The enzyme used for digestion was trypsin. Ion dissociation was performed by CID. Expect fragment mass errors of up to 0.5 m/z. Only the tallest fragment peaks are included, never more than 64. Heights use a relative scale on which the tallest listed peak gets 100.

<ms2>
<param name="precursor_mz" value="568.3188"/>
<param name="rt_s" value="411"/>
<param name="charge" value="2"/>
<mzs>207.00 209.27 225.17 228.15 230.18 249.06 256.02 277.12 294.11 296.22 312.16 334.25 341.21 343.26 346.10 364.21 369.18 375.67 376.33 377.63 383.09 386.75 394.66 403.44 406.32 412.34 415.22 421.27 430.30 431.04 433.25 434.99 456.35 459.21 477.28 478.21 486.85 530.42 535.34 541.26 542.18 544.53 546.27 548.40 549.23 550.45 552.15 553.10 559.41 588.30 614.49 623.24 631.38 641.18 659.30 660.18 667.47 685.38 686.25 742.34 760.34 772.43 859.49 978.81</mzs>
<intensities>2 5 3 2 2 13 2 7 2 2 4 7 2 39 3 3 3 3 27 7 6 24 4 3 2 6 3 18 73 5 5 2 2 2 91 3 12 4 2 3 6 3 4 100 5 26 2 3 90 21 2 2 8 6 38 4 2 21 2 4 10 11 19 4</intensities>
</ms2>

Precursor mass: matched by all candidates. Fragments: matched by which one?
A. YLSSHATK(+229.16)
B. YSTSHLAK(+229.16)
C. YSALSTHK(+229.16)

Answer A: YLSSHATK(+229.16).

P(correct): 99%
Peak annotations: 548.40 = y3 | 477.28 = y2 | 559.41 = prec-H2O++ | 430.30 = y6++ | 343.26 = y4++ | 659.30 = b6 | 376.33 = y1 | 386.75 = y5++ | 685.38 = y4 | 588.30 = b5 | 859.49 = y6 | 421.27 = y6-H2O++ | 249.06 = a2 | 486.85 = y7++ | 772.43 = y5 | 760.34 = b7 | 277.12 = b2 | 433.25 = b4-H2O | 549.23 = y3 13C | 660.18 = b6 13C | 530.42 = y3-H2O | 742.34 = b7-H2O | 364.21 = b3 | 478.21 = y2 13C | 346.10 = b3-H2O | 459.21 = y2-H2O | 667.47 = y4-H2O | 686.25 = y4 13C